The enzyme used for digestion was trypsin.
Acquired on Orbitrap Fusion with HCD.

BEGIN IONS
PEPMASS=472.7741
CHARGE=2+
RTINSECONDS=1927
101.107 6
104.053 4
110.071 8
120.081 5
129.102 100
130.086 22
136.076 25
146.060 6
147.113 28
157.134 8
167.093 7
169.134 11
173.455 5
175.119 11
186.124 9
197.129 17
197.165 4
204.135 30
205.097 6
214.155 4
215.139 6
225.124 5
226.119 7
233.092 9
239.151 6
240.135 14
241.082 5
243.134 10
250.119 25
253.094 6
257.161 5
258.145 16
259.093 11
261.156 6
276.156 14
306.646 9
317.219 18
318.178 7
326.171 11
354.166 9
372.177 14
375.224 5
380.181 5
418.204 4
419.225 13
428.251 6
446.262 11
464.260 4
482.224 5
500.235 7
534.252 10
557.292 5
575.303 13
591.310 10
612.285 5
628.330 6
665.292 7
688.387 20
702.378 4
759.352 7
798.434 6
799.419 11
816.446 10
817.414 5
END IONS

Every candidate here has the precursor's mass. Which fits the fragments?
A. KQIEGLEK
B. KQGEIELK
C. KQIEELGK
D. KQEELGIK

C fits best. b and y ions matched to peaks: 8 for A, 5 for B, 10 for C and 7 for D.

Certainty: confident, 99%
Peak identities:
101.107 → a1
129.102 → y1-H2O
130.086 → y1-NH3
147.113 → y1
186.124 → y2-H2O
204.135 → y2
239.151 → b2-H2O
240.135 → b2-NH3
257.161 → b2
317.219 → y3
354.166 → internal IEE-H2O
372.177 → internal IEE
428.251 → y4-H2O
446.262 → y4
464.260 → precursor-NH3++
500.235 → internal QIEE
557.292 → y5-H2O
575.303 → y5
628.330 → b5
688.387 → y6
798.434 → b7
799.419 → y7-NH3
816.446 → y7
Probable second peptide in the scan: NYMDTGNK, 2+, precursor 471.70. Ions: y2 261.156, y3 318.178, y4 419.225, y5 534.252, y6 665.292